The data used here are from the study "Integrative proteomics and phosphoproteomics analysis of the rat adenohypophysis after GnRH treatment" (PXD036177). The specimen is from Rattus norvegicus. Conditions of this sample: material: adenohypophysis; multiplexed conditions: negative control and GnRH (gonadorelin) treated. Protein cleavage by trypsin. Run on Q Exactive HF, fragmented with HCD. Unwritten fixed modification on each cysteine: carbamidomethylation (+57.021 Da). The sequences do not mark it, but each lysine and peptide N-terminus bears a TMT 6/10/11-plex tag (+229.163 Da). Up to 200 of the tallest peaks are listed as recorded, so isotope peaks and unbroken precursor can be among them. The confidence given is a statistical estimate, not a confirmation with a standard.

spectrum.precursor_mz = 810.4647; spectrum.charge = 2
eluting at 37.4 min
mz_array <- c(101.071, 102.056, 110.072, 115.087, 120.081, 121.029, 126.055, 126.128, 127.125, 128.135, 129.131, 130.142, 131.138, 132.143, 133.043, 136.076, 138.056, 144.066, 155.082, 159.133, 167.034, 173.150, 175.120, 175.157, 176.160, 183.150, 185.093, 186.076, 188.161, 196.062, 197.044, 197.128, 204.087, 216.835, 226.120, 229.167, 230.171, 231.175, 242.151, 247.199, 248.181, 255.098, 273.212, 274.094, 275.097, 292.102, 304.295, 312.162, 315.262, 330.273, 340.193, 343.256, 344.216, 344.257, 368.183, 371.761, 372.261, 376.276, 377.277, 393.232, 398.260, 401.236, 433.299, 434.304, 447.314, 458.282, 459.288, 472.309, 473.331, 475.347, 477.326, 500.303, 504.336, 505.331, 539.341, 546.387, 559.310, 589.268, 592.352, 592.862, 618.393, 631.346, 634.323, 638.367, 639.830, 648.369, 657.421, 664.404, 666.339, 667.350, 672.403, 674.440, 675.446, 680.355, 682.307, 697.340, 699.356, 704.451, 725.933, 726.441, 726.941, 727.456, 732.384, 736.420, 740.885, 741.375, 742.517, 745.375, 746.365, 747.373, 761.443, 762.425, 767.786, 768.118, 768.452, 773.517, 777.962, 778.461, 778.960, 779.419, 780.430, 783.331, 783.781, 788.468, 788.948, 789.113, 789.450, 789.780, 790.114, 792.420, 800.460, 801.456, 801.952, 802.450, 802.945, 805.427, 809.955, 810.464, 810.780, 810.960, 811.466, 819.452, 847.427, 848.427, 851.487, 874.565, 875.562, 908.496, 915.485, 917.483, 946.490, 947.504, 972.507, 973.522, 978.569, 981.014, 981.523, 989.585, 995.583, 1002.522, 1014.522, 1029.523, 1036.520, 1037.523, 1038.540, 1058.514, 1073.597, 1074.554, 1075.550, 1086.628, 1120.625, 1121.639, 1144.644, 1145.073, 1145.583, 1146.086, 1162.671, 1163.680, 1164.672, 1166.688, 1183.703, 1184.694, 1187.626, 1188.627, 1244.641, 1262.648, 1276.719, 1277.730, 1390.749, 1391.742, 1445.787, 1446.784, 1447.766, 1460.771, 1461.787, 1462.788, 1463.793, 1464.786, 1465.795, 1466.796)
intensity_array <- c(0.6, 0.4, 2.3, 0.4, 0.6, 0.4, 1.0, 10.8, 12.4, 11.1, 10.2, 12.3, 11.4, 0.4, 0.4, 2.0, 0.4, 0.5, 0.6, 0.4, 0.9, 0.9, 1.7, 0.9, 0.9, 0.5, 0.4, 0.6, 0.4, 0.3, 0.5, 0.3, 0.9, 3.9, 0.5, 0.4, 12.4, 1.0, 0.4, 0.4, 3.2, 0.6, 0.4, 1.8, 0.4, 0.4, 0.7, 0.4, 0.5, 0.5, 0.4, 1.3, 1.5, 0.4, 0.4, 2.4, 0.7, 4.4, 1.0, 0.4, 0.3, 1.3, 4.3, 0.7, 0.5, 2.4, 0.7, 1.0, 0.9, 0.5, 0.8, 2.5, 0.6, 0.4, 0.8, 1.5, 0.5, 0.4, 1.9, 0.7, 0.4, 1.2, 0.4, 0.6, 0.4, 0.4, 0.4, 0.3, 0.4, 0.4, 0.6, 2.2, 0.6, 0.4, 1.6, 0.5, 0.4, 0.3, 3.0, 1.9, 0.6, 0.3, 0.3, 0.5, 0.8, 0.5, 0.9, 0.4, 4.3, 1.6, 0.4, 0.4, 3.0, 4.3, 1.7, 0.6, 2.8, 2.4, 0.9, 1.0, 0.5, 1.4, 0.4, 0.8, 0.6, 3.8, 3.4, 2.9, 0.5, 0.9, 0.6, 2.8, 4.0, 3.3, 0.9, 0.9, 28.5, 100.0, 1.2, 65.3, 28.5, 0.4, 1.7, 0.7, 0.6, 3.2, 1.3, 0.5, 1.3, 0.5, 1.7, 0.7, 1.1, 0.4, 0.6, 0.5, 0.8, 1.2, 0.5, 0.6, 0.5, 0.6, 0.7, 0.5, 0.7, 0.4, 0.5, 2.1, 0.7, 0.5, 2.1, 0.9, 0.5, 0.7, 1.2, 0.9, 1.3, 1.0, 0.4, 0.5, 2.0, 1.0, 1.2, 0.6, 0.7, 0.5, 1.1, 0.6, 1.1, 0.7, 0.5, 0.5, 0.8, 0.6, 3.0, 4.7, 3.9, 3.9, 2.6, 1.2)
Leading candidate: NGVMDTVQIGK, very high
Modified residues: only the fixed ones
Calculated mass: 1618.9118 Da
Share of listed intensity explained: 65%
Bonds covered: 10 of 10
Measured neutral mass: 1618.915 Da
Fragment matches:
ion	m/z
immonium Q	101.071
tag reporter	126.128
tag reporter	127.125
tag reporter	128.135
tag reporter	129.131
tag reporter	130.142
tag reporter	131.138
tag reporter isotope	132.143
intact tag	230.171
intact tag isotope	231.175
b1+	344.216
y1+	376.276
y1+ isotope	377.277
b2+	401.236
y2+	433.299
y2+ isotope	434.304
a3+	472.309
b3+	500.303
y3+	546.387
b4+	631.346
y4-NH3+	657.421
y4+	674.440
y4+ isotope	675.446
b5+	746.365
b5+ isotope	747.373
y5+	773.517
parent-H2O++	801.456
parent-NH3++	801.952
parent-NH3++ isotope	802.450
parent-NH3++ 2nd isotope	802.945
parent++	810.464
parent++ isotope	810.960
parent++ 2nd isotope	811.466
b6+	847.427
b6+ isotope	848.427
y6+	874.565
y6+ isotope	875.562
b7+	946.490
y7+	989.585
b8+	1074.554
b8+ isotope	1075.550
y8+	1120.625
b9+	1187.626
b9+ isotope	1188.627
b10+	1244.641
y10+	1276.719
y10+ isotope	1277.730